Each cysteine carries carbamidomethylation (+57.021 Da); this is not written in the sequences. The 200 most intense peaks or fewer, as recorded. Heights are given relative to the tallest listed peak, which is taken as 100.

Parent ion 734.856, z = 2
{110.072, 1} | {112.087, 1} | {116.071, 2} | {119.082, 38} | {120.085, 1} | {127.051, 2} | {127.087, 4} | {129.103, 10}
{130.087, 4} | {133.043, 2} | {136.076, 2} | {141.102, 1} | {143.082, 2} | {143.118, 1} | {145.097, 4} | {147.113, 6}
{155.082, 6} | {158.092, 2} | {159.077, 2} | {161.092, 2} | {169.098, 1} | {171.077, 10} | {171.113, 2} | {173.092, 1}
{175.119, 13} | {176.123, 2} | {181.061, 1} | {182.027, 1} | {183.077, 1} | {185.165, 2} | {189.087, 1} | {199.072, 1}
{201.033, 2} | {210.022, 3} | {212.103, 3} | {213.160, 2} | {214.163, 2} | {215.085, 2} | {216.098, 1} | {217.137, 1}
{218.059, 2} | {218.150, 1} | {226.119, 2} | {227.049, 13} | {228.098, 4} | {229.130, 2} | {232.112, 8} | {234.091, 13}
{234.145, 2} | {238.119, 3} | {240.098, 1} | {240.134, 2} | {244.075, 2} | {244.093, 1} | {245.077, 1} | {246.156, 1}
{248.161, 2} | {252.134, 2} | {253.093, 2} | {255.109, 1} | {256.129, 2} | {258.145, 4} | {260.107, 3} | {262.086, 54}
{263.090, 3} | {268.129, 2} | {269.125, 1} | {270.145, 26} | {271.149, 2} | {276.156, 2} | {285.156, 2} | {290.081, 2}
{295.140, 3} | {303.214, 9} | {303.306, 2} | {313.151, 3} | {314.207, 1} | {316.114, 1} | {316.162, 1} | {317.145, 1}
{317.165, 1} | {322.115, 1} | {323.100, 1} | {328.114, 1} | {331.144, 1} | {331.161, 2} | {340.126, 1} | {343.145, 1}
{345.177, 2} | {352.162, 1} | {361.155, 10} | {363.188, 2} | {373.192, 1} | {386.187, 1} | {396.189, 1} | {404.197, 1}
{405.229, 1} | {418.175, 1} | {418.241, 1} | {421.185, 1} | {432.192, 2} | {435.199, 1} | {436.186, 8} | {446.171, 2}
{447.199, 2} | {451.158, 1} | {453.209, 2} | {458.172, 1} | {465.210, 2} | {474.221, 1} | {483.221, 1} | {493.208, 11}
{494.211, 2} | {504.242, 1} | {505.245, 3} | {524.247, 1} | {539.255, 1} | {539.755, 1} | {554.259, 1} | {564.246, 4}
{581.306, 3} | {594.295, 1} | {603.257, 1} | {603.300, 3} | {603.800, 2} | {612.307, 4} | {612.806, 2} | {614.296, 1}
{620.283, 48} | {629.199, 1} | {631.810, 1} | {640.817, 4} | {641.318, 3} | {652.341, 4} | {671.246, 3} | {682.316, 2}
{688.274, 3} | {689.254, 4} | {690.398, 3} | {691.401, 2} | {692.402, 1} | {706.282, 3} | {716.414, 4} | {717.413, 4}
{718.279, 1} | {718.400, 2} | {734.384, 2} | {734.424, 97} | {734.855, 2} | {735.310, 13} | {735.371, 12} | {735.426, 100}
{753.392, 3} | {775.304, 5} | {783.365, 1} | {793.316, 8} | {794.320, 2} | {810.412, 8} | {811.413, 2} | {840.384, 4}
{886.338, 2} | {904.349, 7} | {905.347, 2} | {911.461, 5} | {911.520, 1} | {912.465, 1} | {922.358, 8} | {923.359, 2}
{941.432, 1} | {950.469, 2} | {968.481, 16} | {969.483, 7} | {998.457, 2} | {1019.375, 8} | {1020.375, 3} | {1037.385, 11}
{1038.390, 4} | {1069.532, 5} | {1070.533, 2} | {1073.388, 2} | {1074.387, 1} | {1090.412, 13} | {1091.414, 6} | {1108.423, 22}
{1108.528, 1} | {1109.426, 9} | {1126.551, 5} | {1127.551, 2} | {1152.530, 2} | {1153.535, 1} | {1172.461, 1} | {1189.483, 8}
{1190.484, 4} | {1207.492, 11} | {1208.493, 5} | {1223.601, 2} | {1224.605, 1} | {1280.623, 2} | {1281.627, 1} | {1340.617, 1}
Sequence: STGPGTGTGTAYDRK
Reliability: 0.99
Modified residues: none | Chemical formula: C60H97N19O24 | Backbone bonds with an ion: 13 of 14 | Source protein: Claudin-3 (Cldn3, Q9Z0G9) | Location: 202-216 | Neutral mass: 1467.697 Da
Ion assignments: 147.113 is y1 +K, 303.214 is y2 +R, 418.241 is y3 +D, 581.306 is y4 +Y, 652.341 is y5 +A, 753.392 is y6 +T, 810.412 is y7 +G, 911.461 is y8 +T, 968.481 is y9 +G, 1069.532 is y10 +T, 1126.551 is y11 +G, 1223.601 is y12 +P, 612.307 is y12++, 1280.623 is y13 +G, 640.817 is y13++, 189.087 is b2 +ST, 129.103 is y1-H2O, 130.087 is y1-NH3, 950.469 is y9-H2O, 603.300 is y12-H2O++, 631.810 is y13-H2O++, 171.077 is b2-H2O, 228.098 is b3-H2O, 483.221 is b6-H2O, 161.092 is a2, 734.855 is precursor++, 112.087 is immonium R-NH3, 136.076 is immonium Y, 603.800 is y12-H2O++ M+1, 612.806 is y12++ M+1, 641.318 is y13++ M+1, 811.413 is y7 M+1, 912.465 is y8 M+1, 969.483 is y9 M+1, 1070.533 is y10 M+1, 1127.551 is y11 M+1, 1224.605 is y12 M+1, 1281.627 is y13 M+1

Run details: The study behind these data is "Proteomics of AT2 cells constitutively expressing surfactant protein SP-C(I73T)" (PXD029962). Organism of origin: Mus musculus. Sample conditions: strain: C57BL/6J; material: isolated lung alveolar type 2 cells; genotype: Sftpc I73T knock-in with Emc3 deletion in AT2 cells (I73T/CreERT;Emc3 flox/flox). Proteolysis: trypsin. Instrument: Q Exactive HF; fragmentation: HCD.